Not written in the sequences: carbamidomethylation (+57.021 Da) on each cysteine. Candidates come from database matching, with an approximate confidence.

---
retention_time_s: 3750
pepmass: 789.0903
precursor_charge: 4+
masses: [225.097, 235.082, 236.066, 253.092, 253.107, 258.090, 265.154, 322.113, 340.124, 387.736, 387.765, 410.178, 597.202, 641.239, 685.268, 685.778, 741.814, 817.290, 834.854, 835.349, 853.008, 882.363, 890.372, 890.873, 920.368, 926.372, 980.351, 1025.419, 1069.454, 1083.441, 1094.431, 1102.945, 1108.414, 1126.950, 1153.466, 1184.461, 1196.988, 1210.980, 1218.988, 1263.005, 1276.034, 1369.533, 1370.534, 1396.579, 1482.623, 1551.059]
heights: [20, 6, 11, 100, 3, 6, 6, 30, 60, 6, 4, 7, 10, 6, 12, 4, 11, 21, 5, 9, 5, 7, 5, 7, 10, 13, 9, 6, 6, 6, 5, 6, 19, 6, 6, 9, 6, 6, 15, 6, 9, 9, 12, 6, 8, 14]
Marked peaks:
253.09: b(2)
340.12: b(3)
322.11: b(3)-H2O
817.29: b(7)
225.10: a(2)
1108.41: b(9)
597.20: b(5)
980.35: b(8)
410.18: HSAN internal
641.24: PCYGY internal
258.09: PC internal
235.08: b(2)-H2O
265.15: y(2)
Peptide call: DHSPCYGYQWLSEEHQDAYHSANLVF
ID confidence: 90%
PTMs: only the fixed ones
Formula: C141H189N37O45S
Calculated monoisotopic mass: 3152.3359 Da
Intensity explained: 54%
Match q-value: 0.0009
Organism: Bos taurus
Termini: one end was not made by the enzyme
Stretches of unproven order: D1-H2, P4-C5, Y6-G7, W10-L24, V25-F26

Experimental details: This one is from Bos taurus. Experimental condition: strain: TBL20 (BL20 infected with Theileria annulata Hissar); material: extracellular vesicles from culture supernatant; treatment: Theileria annulata infection; time: 12 hours conditioning; medium: RPMI with 20% EV-depleted fetal calf serum; extract: ultracentrifugation EV pellet, tryptic digest. Proteins were proteolysed with trypsin. The spectra were recorded on Q Exactive.